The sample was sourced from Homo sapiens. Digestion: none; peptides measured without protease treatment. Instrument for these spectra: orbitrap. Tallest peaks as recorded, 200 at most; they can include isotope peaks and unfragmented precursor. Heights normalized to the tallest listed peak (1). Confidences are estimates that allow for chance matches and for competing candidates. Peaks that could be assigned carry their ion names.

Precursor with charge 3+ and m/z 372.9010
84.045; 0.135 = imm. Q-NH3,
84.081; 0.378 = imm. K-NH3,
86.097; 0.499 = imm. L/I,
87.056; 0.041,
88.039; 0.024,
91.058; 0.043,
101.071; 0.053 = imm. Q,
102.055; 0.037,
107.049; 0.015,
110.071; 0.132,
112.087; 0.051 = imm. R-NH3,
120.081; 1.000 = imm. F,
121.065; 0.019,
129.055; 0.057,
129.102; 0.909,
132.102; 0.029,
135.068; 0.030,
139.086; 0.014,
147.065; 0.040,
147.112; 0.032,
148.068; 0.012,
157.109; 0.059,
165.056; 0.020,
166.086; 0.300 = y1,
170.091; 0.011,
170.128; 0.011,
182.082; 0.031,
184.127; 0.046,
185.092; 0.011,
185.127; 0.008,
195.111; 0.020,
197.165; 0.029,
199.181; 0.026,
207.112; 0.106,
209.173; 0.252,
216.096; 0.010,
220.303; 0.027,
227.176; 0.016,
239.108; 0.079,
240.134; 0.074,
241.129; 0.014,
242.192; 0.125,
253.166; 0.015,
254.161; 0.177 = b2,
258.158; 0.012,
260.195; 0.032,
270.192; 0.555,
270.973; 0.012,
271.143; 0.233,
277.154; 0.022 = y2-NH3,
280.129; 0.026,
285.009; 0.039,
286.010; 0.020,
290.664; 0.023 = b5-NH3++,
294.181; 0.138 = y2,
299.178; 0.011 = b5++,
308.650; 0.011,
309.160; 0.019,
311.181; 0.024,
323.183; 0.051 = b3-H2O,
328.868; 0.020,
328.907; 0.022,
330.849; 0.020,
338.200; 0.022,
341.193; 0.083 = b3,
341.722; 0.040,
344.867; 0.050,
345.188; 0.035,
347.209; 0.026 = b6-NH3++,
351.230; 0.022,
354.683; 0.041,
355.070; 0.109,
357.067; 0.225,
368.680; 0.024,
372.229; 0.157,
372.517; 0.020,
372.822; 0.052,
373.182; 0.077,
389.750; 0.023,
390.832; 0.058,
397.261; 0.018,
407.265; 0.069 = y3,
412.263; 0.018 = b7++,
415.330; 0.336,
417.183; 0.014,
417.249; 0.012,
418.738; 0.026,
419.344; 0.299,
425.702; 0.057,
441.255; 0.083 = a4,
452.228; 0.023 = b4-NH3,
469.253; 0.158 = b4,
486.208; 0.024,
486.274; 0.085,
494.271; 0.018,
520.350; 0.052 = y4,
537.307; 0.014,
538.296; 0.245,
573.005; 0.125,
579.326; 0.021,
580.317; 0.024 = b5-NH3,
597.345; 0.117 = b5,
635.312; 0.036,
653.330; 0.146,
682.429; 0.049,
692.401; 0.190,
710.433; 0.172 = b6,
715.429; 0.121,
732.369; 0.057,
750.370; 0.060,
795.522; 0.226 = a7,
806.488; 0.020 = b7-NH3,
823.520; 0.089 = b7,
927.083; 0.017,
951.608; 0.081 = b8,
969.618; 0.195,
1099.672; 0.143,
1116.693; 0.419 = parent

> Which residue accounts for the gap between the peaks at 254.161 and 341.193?
A difference of 87.032 is observed; it matches serine (S), residue mass 87.032.

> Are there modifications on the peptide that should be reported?
Negative.

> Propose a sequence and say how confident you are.
RPSQKLLKF
Certainty: 99%

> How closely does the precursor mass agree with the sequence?
Theoretical m/z 372.9011; mass error -0.3 ppm.

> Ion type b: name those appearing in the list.
b2, b3, b4, b5, b6, b7 and b8.